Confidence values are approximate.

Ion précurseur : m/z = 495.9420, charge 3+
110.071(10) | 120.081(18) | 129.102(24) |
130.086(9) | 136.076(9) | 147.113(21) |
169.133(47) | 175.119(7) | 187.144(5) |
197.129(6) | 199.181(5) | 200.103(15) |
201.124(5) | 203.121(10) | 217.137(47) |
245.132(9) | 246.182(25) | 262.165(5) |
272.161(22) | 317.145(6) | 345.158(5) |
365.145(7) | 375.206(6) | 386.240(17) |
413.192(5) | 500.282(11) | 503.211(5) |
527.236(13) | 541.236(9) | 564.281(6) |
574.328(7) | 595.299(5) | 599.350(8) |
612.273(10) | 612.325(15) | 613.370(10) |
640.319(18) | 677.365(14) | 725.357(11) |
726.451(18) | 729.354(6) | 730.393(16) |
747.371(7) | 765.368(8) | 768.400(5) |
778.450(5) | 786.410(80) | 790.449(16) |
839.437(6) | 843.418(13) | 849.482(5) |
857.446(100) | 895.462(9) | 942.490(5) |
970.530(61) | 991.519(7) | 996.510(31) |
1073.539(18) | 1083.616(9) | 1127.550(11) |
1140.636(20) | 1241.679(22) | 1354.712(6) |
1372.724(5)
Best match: IMTGLIAPDRGDVK
Posterior probability: 99%
Calculated mass: 1484.8021 Da; Cleavages seen: 10 of 13; Observed mass: 1484.804 Da; Residues the ladder does not order: P8-D9, R10-D12
Matched peaks: 129.102 y1-H2O, 130.086 y1-NH3, 147.113 y1, 217.137 a2, 245.132 b2, 246.182 y2, 272.161 int TGL, 541.236 int PDRGD, 574.328 y5, 768.400 y7-H2O, 786.410 y7, 839.437 y8-H2O, 857.446 y8, 970.530 y9, 1083.616 y10, 1140.636 y11, 1241.679 y12, 1354.712 y13-H2O, 1372.724 y13

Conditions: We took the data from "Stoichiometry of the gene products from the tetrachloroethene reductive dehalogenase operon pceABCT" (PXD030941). Proteins were subjected to digestion with trypsin. Measured on Orbitrap Exploris 480.